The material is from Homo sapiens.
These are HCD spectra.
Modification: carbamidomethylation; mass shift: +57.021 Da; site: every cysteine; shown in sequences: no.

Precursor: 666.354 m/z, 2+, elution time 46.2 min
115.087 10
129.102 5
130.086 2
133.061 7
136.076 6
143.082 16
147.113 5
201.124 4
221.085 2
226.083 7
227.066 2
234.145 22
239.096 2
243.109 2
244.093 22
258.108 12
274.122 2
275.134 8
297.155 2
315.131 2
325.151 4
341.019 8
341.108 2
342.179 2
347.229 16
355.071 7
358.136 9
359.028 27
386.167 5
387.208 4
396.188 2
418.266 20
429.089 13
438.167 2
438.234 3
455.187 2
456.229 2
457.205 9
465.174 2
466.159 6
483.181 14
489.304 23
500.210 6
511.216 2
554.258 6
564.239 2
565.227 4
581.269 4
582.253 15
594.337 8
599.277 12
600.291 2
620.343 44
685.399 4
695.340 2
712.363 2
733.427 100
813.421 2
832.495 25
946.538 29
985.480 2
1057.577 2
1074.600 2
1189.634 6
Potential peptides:
- AADQNVIMAALSK 0.99
Modified residues: none
Formula: C56H98N16O19S
Calculated monoisotopic mass: 1330.6915 Da
Share of listed intensity explained: 76%
Bond coverage: 11 of 12
Protein match: NCK-interacting protein with SH3 domain (NCKIPSD, Q9NZQ3)
Location: 567-579
Taxon: Homo sapiens
Residues the ladder does not order: none
Identified fragments: 115.087: a(2) | 129.102: y(1)-H2O | 130.086: y(1)-NH3 | 143.082: b(2) | 147.113: y(1) | 201.124: int LS | 234.145: y(2) | 243.109: int QN | 244.093: int DQ | 258.108: b(3) | 274.122: int MAA | 315.131: int ADQ | 342.179: int QNV | 347.229: y(3) | 358.136: int DQN | 386.167: b(4) | 387.208: int IMAA | 418.266: y(4) | 457.205: int DQNV | 483.181: b(5)-NH3 | 489.304: y(5) | 500.210: b(5) | 581.269: b(6)-H2O | 582.253: b(6)-NH3 | 599.277: b(6) | 620.343: y(6) | 695.340: b(7)-NH3 | 712.363: b(7) | 733.427: y(7) | 832.495: y(8) | 946.538: y(9) | 985.480: b(10) | 1057.577: y(10)-NH3 | 1074.600: y(10) | 1189.634: y(11)